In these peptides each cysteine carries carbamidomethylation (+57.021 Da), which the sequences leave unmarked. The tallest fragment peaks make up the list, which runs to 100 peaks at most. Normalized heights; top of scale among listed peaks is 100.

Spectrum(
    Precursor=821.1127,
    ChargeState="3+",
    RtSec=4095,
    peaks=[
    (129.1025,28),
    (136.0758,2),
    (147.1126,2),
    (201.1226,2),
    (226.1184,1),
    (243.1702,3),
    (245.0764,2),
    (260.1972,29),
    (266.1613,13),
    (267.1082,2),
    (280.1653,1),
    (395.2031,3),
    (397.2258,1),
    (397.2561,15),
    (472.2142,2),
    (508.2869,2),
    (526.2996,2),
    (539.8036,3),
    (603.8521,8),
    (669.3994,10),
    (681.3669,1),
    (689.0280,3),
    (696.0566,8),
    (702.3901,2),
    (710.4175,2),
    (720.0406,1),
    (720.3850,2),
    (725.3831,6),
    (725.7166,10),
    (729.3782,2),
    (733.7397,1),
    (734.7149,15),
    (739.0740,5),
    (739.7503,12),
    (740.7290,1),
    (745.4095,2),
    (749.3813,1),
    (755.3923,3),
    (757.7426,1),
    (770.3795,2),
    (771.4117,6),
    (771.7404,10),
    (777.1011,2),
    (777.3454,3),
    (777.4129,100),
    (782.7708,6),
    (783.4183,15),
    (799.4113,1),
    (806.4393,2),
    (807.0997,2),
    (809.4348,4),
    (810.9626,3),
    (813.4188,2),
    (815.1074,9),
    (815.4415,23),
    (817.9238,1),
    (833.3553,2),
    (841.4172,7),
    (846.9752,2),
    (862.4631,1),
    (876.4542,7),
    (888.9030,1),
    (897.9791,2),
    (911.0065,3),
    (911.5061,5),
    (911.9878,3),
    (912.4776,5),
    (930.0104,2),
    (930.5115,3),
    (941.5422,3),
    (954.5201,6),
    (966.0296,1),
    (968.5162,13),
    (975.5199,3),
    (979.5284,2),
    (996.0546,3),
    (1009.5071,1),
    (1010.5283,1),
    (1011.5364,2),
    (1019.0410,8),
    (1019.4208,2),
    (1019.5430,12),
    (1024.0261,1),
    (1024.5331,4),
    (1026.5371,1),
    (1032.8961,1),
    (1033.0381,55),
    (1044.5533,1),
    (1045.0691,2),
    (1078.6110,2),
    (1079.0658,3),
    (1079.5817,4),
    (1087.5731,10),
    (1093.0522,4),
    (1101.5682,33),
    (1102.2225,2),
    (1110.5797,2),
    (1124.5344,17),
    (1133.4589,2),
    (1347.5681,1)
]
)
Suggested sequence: DEARGAGLAPADKTRLEALEHKL
Assignment confidence: firm, 99%
Modified residues: none | Precursor error: +3.2 ppm | Bond coverage: 12 of 22 | Source protein: Enhancer of mRNA-decapping protein 4 isoform X1 (LOC113501101, A0A7E5WB31) | Protein positions: 913-935 | Species: Trichoplusia ni | Neutral mass: 2460.316 Da
Labelled peaks:
260.1972,y2
397.2561,y3
526.2996,y4
710.4175,y6
669.3994,y11^2
810.9626,y14^2
739.7503,y21^3
782.7708,y22^3
245.0764,b2
472.2142,b4
770.3795,b8
841.4172,b9
1009.5071,b11
1124.5344,b12
755.3923,b15^2
876.4542,b17^2
968.5162,b19^2
1033.0381,b20^2
1101.5682,b21^2
243.1702,y2-NH3
508.2869,y4-H2O
1024.0261,b20-H2O^2
1024.5331,b20-NH3^2
1093.0522,b21-NH3^2
813.4188,a9
815.1074,p-H2O^3
815.4415,p-NH3^3
395.2031,internal EHK

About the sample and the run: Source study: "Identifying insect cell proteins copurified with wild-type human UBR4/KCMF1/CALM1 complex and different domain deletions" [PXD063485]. In terms of species, the sample is from Trichoplusia ni. Experimental condition: strain: High Five cells; material: purified recombinant human UBR4/KCMF1/CALM1 complex with copurified insect proteins; extract: HisTrap affinity and size-exclusion purification. Proteins were proteolysed with Asp-N. Data were collected with HCD fragmentation on Orbitrap Exploris 480.